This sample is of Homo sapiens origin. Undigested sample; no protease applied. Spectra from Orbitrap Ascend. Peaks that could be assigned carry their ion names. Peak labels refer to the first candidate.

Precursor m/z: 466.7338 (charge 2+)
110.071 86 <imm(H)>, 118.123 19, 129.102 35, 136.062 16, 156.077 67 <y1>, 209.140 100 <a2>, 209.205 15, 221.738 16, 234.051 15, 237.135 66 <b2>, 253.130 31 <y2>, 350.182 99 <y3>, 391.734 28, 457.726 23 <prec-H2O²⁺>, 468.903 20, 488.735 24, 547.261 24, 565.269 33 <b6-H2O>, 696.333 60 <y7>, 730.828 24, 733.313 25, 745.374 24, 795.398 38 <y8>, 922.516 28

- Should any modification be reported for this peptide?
  No, nothing to report.

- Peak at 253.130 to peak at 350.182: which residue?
  The step is 97.052; proline (P) has residue mass 97.053 and matches it.

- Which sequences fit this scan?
  HVSASTPPH
Est. probability: 0.99